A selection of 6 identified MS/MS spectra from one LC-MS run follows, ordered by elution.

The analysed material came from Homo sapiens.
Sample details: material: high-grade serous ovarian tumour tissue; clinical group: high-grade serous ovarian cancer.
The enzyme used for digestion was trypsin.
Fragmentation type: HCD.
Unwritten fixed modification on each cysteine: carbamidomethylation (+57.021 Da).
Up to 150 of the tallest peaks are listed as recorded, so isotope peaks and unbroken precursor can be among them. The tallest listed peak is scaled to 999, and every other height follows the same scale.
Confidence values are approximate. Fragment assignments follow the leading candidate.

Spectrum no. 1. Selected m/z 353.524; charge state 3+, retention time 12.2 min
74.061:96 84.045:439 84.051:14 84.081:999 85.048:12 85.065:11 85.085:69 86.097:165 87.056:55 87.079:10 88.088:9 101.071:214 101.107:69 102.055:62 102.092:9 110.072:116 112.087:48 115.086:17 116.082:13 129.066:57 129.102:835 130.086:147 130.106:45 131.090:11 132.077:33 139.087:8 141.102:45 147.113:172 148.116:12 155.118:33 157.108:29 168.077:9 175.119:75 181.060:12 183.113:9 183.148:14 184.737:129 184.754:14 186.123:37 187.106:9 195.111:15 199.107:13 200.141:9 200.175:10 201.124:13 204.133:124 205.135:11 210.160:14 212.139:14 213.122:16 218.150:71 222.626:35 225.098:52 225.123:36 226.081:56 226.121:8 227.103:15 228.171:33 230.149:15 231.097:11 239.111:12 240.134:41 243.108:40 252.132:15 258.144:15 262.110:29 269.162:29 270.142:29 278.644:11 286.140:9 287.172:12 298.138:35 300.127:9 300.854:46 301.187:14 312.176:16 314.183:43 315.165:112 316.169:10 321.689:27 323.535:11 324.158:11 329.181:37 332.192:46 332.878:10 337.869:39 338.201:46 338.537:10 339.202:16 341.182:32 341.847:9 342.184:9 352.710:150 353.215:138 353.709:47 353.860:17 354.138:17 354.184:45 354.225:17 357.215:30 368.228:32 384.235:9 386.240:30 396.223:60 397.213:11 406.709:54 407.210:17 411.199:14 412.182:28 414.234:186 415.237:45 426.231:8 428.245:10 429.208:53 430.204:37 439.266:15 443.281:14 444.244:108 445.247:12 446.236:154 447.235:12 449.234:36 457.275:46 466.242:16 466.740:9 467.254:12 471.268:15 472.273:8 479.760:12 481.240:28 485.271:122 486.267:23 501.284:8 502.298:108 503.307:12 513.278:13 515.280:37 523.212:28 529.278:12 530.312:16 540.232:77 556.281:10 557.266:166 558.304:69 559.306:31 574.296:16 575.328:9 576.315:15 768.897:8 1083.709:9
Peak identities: 84.081 -> K-NH3 immonium; 129.102 -> y1-H2O; 84.045 -> E-H2O immonium; 101.071 -> Q immonium; 414.234 -> b4; 147.113 -> y1; 557.266 -> y5-NH3; 446.236 -> y4; 130.086 -> y1-NH3; 204.133 -> y2; 485.271 -> b5; 315.165 -> y3-NH3; 74.061 -> y1^2; 101.107 -> a1; 85.085 -> K-NH3 immonium M+1; 102.055 -> E immonium; 396.223 -> b4-H2O; 87.056 -> N immonium; 429.208 -> y4-NH3; 332.192 -> y3; 457.275 -> a5; 130.106 -> y1-H2O M+1; 415.237 -> b4 M+1; 314.183 -> y3-H2O; 186.123 -> y2-H2O; 228.171 -> b2; 357.215 -> b3; 386.240 -> a4; 574.296 -> y5; 210.160 -> b2-H2O; 199.107 -> b4-NH3^2; 467.254 -> b5-H2O; 447.235 -> y4 M+1; 148.116 -> y1 M+1; 85.048 -> E-H2O immonium M+1; 205.135 -> y2 M+1; 397.213 -> b4-NH3; 131.090 -> y1-NH3 M+1; 316.169 -> y3-NH3 M+1; 200.175 -> a2; 286.140 -> internal VEG; 300.127 -> internal NQG; 187.106 -> y2-NH3
Candidate peptides:
- KVEGAQNQGK, probability 99%
Matched intensity: 59% | Residues whose order the peaks leave open: K1-V2

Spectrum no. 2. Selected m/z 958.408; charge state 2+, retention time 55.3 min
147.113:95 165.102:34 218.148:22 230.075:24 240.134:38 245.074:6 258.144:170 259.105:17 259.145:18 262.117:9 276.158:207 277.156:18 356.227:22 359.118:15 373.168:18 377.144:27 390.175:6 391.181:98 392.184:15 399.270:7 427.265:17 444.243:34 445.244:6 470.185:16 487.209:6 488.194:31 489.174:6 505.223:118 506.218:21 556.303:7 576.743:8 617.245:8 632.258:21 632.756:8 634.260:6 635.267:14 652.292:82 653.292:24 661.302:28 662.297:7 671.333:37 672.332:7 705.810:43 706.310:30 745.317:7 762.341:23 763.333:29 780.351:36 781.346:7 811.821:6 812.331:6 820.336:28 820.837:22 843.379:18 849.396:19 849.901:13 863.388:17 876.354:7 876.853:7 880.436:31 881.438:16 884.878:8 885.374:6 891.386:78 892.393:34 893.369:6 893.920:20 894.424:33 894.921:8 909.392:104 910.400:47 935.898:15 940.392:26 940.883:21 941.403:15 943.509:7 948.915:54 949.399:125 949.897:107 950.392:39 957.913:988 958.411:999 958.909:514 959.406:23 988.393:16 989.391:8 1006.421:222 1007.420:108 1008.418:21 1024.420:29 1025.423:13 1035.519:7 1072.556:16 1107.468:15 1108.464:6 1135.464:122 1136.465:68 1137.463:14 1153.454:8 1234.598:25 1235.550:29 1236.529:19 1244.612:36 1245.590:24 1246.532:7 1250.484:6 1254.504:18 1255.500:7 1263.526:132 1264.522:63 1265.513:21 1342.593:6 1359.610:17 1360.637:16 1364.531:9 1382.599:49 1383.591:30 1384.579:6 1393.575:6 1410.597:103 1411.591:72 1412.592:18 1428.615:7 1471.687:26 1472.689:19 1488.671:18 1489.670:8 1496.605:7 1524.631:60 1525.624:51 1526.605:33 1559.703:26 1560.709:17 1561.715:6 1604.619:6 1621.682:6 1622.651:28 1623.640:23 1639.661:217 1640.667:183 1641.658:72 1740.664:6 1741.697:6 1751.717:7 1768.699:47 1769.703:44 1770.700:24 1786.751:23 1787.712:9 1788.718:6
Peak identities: 1006.421 -> b8; 1639.661 -> b13; 276.158 -> y2; 1640.667 -> b13 M+1; 258.144 -> y2-H2O; 1263.526 -> b10; 949.399 -> precursor-NH3^2; 1135.464 -> b9; 505.223 -> y4; 1007.420 -> b8 M+1; 949.897 -> precursor-NH3^2 M+1; 909.392 -> y7; 1410.597 -> b11; 391.181 -> y3; 147.113 -> y1; 652.292 -> y5; 891.386 -> b7; 1641.658 -> b13 M+2; 1411.591 -> b11 M+1; 1136.465 -> b9 M+1; 1264.522 -> b10 M+1; 1524.631 -> b12; 948.915 -> precursor-H2O^2; 1525.624 -> b12 M+1; 1382.599 -> a11; 1768.699 -> b14; 910.400 -> y7 M+1; 1769.703 -> b14 M+1; 705.810 -> b11^2; 950.392 -> precursor-NH3^2 M+2; 780.351 -> y6; 892.393 -> b7 M+1; 488.194 -> y4-NH3; 1383.591 -> a11 M+1; 706.310 -> b11^2 M+1; 763.333 -> y12^2; 1024.420 -> y8; 820.336 -> b13^2; 661.302 -> b5; 1622.651 -> b13-NH3; 377.144 -> internal FND; 230.075 -> internal ND; 1770.700 -> b14 M+2; 653.292 -> y5 M+1; 762.341 -> b6; 820.837 -> b13^2 M+1; 632.258 -> b10^2; 1008.418 -> b8 M+2; 1254.504 -> y10; 373.168 -> y3-H2O; 1412.592 -> b11 M+2; 259.105 -> b2-NH3; 392.184 -> y3 M+1; 1107.468 -> a9; 359.118 -> internal NDE; 1137.463 -> b9 M+2; 635.267 -> y5-NH3; 1025.423 -> y8 M+1; 262.117 -> internal FN; 632.756 -> b10^2 M+1; 1153.454 -> y9; 876.354 -> b14-NH3^2; 745.317 -> b6-NH3; 1255.500 -> y10 M+1; 876.853 -> b14-NH3^2 M+1; 811.821 -> b13-NH3^2; 487.209 -> y4-H2O; 1108.464 -> a9 M+1; 1393.575 -> b11-NH3; 390.175 -> b3; 1621.682 -> y13-H2O
Candidate peptides:
- FQNDRTEDEQFNDEK isolated at M+1, probability 90%
Matched intensity: 50% | Residues whose order the peaks leave open: F1-N3, D4-R5

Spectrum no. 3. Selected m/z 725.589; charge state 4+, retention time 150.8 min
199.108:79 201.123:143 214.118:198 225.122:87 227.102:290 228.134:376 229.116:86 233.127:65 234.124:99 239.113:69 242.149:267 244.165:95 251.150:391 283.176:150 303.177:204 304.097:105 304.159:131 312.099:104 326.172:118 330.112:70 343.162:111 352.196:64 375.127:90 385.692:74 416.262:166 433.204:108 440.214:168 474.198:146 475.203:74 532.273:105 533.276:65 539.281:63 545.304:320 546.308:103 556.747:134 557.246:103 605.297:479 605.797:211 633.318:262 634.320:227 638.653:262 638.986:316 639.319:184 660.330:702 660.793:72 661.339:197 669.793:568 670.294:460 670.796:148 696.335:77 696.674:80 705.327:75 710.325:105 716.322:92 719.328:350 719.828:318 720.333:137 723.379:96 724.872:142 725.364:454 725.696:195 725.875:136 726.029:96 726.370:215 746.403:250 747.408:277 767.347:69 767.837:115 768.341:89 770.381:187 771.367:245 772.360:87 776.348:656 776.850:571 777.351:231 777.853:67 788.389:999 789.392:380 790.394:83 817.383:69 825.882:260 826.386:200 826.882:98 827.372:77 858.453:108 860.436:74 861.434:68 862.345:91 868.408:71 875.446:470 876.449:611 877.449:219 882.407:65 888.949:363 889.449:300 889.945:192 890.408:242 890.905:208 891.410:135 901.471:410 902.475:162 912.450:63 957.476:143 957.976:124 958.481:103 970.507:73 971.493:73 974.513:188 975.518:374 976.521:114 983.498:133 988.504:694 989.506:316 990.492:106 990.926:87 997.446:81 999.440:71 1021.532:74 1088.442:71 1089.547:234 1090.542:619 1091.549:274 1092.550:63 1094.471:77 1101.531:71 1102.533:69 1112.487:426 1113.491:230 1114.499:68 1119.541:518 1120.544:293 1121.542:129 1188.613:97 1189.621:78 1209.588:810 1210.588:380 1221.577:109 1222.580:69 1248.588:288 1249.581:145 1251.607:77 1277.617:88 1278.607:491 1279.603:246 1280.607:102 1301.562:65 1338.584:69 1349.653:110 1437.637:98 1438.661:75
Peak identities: 788.389 -> y6; 660.330 -> y5; 988.504 -> y8; 776.348 -> b14^2; 776.850 -> b14^2 M+1; 669.793 -> b12^2; 1119.541 -> y9; 670.294 -> b12^2 M+1; 1112.487 -> b10; 901.471 -> y7; 251.150 -> b2; 789.392 -> y6 M+1; 719.328 -> b13^2; 545.304 -> y4; 719.828 -> b13^2 M+1; 989.506 -> y8 M+1; 1120.544 -> y9 M+1; 227.102 -> internal PE; 1248.588 -> y10; 242.149 -> internal LQ; 825.882 -> b15^2; 771.367 -> y6-NH3; 890.408 -> b16^2; 777.351 -> b14^2 M+2; 1113.491 -> b10 M+1; 890.905 -> b16^2 M+1; 303.177 -> y2; 826.386 -> b15^2 M+1; 214.118 -> internal VN; 661.339 -> y5 M+1; 770.381 -> y6-H2O; 440.214 -> internal PEVN; 416.262 -> y3; 902.475 -> y7 M+1; 670.796 -> b12^2 M+2; 474.198 -> internal NVEM; 1249.581 -> y10 M+1; 201.123 -> internal SL; 720.333 -> b13^2 M+2; 891.410 -> b16^2 M+2; 556.747 -> b10^2; 1121.542 -> y9 M+2; 326.172 -> internal PEV; 767.837 -> b14-NH3^2; 343.162 -> internal EVN; 710.325 -> b13-H2O^2; 546.308 -> y4 M+1; 557.246 -> b10^2 M+1; 826.882 -> b15^2 M+2; 1437.637 -> b13; 768.341 -> b14-NH3^2 M+1; 990.926 -> b18-NH3^2; 229.116 -> internal EV; 790.394 -> y6 M+2; 997.446 -> b9; 199.108 -> internal PE-CO; 1094.471 -> b10-H2O; 385.692 -> y6-H2O^2; 475.203 -> internal NVEM M+1; 660.793 -> b12-H2O^2; 1101.531 -> y9-H2O; 868.408 -> b8; 999.440 -> b18^2; 767.347 -> b14-H2O^2; 1102.533 -> y9-H2O M+1; 1338.584 -> b12; 1114.499 -> b10 M+2; 777.853 -> b14^2 M+3; 539.281 -> internal PEVNV
Candidate peptides:
- LHSSKGEEEDPEVNVEMSLQDEIQR isolated at M+1, probability 90%
Matched intensity: 52% | Residues whose order the peaks leave open: L1-H2, S3-E8, P11-E12, Q24-R25

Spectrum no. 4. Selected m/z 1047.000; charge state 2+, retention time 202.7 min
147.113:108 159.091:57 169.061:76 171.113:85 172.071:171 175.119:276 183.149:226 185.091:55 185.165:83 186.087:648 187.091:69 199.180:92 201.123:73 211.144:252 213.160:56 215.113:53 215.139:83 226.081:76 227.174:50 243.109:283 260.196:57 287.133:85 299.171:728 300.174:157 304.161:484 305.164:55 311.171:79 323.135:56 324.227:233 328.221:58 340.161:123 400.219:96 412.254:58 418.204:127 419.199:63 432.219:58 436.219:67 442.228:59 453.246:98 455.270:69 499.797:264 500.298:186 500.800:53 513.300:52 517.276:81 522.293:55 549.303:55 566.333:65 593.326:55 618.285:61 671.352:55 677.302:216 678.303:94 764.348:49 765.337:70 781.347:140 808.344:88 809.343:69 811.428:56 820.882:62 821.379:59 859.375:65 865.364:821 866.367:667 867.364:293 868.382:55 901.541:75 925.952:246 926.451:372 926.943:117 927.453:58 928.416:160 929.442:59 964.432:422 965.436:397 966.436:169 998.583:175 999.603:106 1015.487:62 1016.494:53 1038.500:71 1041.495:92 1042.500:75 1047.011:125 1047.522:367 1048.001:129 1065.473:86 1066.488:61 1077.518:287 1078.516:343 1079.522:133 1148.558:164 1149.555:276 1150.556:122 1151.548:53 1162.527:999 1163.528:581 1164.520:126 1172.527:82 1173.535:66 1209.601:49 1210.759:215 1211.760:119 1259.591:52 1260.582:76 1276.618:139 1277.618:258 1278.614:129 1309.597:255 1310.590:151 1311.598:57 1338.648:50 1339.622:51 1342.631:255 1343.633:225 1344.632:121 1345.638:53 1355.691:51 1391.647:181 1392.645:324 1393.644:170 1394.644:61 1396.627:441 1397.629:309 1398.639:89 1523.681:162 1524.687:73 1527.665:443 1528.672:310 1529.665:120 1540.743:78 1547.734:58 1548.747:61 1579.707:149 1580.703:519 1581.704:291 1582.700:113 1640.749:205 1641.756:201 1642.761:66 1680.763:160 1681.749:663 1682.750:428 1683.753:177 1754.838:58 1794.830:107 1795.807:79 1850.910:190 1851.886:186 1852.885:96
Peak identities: 865.364 -> y7; 299.171 -> b3; 866.367 -> y7 M+1; 186.087 -> b2; 1580.703 -> y14 M+1; 304.161 -> y2; 964.432 -> y8; 965.436 -> y8 M+1; 1078.516 -> y9 M+1; 1392.645 -> y12 M+1; 867.364 -> y7 M+2; 1581.704 -> y14 M+2; 1077.518 -> y9; 175.119 -> y1; 1149.555 -> y10 M+1; 1277.618 -> y11 M+1; 677.302 -> y5; 1391.647 -> y12; 1393.644 -> y12 M+2; 966.436 -> y8 M+2; 1148.558 -> y10; 1680.763 -> y15; 300.174 -> b3 M+1; 1579.707 -> y14; 781.347 -> y14-H2O^2; 1276.618 -> y11; 1079.522 -> y9 M+2; 1278.614 -> y11 M+2; 418.204 -> y3; 1150.556 -> y10 M+2; 1582.700 -> y14 M+3; 678.303 -> y5 M+1; 808.344 -> y6; 287.133 -> y2-NH3; 517.276 -> y4; 169.061 -> b2-NH3; 187.091 -> b2 M+1; 809.343 -> y6 M+1; 1015.487 -> b10; 1394.644 -> y12 M+3; 328.221 -> internal LIT; 412.254 -> b4; 305.164 -> y2 M+1; 1016.494 -> b10 M+1; 1259.591 -> y11-NH3; 513.300 -> b5
Candidate peptides:
- GQLITGMDQALVGMCVNER isolated at M+1, probability 90%
Matched intensity: 41% | Residues whose order the peaks leave open: G1-Q2, G6-M7
Probable second peptide in the scan: NGAPIIMSFPHFYQADER (2+, m/z 1047.00): 172.071 -> b2; 243.109 -> b3; 340.161 -> b4; 453.246 -> b5; 566.333 -> b6; 618.285 -> y5; 928.416 -> y7; 1065.473 -> y8; 1162.527 -> y9; 1309.597 -> y10; 1396.627 -> y11; 1527.665 -> y12; 1640.749 -> y13

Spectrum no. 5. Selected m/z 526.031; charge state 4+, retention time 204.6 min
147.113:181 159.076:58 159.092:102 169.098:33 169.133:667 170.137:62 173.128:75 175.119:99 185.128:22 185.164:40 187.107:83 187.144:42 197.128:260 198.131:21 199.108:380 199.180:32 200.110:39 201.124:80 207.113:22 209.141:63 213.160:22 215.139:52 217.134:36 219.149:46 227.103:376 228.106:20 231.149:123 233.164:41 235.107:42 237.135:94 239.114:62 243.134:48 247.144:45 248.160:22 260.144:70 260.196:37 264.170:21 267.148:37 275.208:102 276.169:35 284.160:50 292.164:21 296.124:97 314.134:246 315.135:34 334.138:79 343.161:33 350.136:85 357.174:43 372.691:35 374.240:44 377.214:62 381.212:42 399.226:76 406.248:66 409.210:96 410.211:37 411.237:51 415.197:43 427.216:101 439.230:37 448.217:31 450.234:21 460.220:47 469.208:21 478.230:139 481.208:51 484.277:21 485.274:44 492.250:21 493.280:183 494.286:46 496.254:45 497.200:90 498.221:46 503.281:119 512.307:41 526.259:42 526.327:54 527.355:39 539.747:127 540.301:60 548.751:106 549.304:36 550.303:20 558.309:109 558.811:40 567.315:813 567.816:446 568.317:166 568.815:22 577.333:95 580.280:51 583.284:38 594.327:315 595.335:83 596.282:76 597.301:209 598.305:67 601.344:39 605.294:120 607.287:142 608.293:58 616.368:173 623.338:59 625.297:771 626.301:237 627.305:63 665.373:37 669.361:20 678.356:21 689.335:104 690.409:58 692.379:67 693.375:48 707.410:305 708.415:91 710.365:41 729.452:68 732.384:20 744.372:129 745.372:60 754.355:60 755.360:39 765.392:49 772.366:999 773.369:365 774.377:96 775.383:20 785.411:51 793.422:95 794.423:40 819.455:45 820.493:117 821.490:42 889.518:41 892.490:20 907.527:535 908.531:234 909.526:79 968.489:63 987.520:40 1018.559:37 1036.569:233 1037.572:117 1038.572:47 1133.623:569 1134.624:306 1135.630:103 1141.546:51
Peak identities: 772.366 -> b6; 567.315 -> y10^2; 625.297 -> b5; 169.133 -> internal PV-CO; 1133.623 -> y10; 907.527 -> y8; 567.816 -> y10^2 M+1; 199.108 -> internal PE-CO; 227.103 -> internal PE; 773.369 -> b6 M+1; 594.327 -> y5; 1134.624 -> y10 M+1; 707.410 -> y6; 197.128 -> internal PV; 314.134 -> internal PES; 626.301 -> b5 M+1; 908.531 -> y8 M+1; 1036.569 -> y9; 597.301 -> a5; 493.280 -> y4; 147.113 -> y1; 568.317 -> y10^2 M+2; 607.287 -> b5-H2O; 478.230 -> b4; 744.372 -> a6; 1037.572 -> y9 M+1; 820.493 -> y7; 558.309 -> y10-H2O^2; 689.335 -> b12-NH3^2; 1135.630 -> y10 M+2; 275.208 -> y2; 427.216 -> internal PESI; 296.124 -> internal PES-H2O; 774.377 -> b6 M+2; 708.415 -> y6 M+1; 497.200 -> internal YGEF; 350.136 -> internal YGE; 595.335 -> y5 M+1; 201.124 -> internal SI; 334.138 -> internal GEF; 173.128 -> internal SI-CO; 260.144 -> internal MK; 598.305 -> a5 M+1; 406.248 -> y3; 627.305 -> b5 M+2; 968.489 -> b8; 170.137 -> internal PV-CO M+1; 745.372 -> a6 M+1; 754.355 -> b6-H2O; 540.301 -> internal PESIL; 623.338 -> internal PVPESI; 608.293 -> b5-H2O M+1; 215.139 -> internal LT; 481.208 -> internal GEFF; 460.220 -> b4-H2O; 1038.572 -> y9 M+2; 494.286 -> y4 M+1; 247.144 -> y4^2; 821.490 -> y7 M+1; 187.144 -> internal LT-CO; 889.518 -> y8-H2O; 558.811 -> y10-H2O^2 M+1; 200.110 -> internal PE-CO M+1; 755.360 -> b6-H2O M+1; 1018.559 -> y9-H2O; 665.373 -> y12^2; 315.135 -> internal PES M+1; 568.815 -> y10^2 M+3; 292.164 -> b2; 198.131 -> internal PV M+1; 450.234 -> a4; 264.170 -> a2; 228.106 -> internal PE M+1; 775.383 -> b6 M+3
Candidate peptides:
- KYGEFFPVPESILTSMKK, probability 99%
Matched intensity: 75% | Residues whose order the peaks leave open: K1-Y2, G3-E4, P7-V8

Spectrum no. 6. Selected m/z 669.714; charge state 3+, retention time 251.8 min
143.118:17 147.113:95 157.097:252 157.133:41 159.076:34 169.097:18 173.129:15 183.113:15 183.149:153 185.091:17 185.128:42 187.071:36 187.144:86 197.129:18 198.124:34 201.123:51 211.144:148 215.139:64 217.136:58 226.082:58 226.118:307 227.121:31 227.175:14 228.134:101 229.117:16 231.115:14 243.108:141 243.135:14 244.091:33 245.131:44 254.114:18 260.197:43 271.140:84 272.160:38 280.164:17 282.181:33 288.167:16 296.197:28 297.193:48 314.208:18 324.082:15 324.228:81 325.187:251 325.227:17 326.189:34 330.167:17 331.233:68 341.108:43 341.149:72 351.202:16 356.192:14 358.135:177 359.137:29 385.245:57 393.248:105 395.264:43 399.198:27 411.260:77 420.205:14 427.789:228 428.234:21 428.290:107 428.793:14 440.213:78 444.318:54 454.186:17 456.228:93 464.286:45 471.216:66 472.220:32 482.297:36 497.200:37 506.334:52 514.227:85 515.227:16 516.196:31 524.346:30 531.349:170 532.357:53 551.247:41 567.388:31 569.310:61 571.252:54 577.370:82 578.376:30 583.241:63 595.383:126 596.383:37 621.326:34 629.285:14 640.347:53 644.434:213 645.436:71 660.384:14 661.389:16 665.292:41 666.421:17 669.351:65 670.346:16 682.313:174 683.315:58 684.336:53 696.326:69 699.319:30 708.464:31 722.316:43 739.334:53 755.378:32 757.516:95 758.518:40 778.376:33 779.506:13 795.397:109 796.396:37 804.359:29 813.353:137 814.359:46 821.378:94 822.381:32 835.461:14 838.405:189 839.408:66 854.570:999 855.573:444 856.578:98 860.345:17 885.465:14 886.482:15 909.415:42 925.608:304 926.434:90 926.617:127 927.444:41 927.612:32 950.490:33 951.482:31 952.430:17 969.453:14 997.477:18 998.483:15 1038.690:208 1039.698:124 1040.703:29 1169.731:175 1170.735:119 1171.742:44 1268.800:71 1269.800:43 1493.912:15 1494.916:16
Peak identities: 854.570 -> y8; 855.573 -> y8 M+1; 226.118 -> internal PQ; 925.608 -> y9; 157.097 -> b1; 325.187 -> internal PQV; 427.789 -> y8^2; 644.434 -> y6; 1038.690 -> y10; 838.405 -> b7; 358.135 -> internal NQD; 1169.731 -> y11; 531.349 -> y5; 183.149 -> internal PL-CO; 211.144 -> internal PL; 243.108 -> internal NQ; 926.617 -> y9 M+1; 595.383 -> internal PLISIA; 1039.698 -> y10 M+1; 1170.735 -> y11 M+1; 428.290 -> y8^2 M+1; 228.134 -> internal QV; 856.578 -> y8 M+2; 147.113 -> y1; 757.516 -> y7; 821.378 -> b7-NH3; 456.228 -> internal PQVM; 514.227 -> b4; 271.140 -> b2; 324.228 -> internal PLI; 440.213 -> internal DPQV; 411.260 -> internal PLIS; 1268.800 -> y12; 645.436 -> y6 M+1; 331.233 -> y3; 839.408 -> b7 M+1; 569.310 -> internal PQVML; 217.136 -> internal ML-CO; 385.245 -> internal ISIA; 444.318 -> y4; 739.334 -> b6; 532.357 -> y5 M+1; 640.347 -> internal PQVMLA; 201.123 -> internal IS; 1171.742 -> y11 M+2; 245.131 -> internal ML; 722.316 -> b6-NH3; 1269.800 -> y12 M+1; 260.197 -> y2; 395.264 -> internal LAPL; 185.128 -> internal LA; 157.133 -> internal LA-CO; 758.518 -> y7 M+1; 272.160 -> internal SIA; 596.383 -> internal PLISIA M+1; 497.200 -> b4-NH3; 198.124 -> internal PQ-CO; 326.189 -> internal PQV M+1; 282.181 -> internal LAP; 244.091 -> internal QD; 822.381 -> b7-NH3 M+1; 927.612 -> y9 M+2; 227.121 -> internal PQ M+1; 524.346 -> internal PLISI; 1040.703 -> y10 M+2; 359.137 -> internal NQD M+1; 399.198 -> b3; 169.097 -> internal AP; 254.114 -> b2-NH3; 314.208 -> y3-NH3; 1494.916 -> y14 M+1; 515.227 -> b4 M+1; 183.113 -> internal IS-H2O; 1493.912 -> y14; 173.129 -> internal IS-CO; 969.453 -> b8; 428.793 -> y8^2 M+2; 231.115 -> internal VM; 227.175 -> internal LI
Candidate peptides:
- [Carbamyl]-INQDPQVMLAPLISIALK, probability 99%
Matched intensity: 73% | Residues whose order the peaks leave open: P5-Q6